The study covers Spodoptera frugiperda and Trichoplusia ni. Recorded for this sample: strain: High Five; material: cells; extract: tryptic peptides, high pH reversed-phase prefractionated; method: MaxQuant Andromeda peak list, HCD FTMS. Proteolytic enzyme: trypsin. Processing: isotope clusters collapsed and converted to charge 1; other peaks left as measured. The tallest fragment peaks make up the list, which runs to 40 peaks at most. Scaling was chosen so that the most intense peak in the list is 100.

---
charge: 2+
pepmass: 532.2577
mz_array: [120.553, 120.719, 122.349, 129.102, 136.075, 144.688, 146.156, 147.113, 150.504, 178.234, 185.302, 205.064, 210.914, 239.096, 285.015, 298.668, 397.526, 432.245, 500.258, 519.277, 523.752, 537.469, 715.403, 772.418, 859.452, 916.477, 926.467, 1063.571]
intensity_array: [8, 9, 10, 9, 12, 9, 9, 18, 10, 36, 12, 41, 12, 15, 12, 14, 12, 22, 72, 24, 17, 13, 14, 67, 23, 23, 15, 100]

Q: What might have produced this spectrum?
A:
1. M(ox)GSGPVSGEVK (99%)

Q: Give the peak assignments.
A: 147.113: y1; 432.245: y4; 519.277: y5; 715.403: y7; 772.418: y8; 859.452: y9; 916.477: y10; 205.064: b2; 129.102: y1-H2O; 500.258: parent-CH4SO++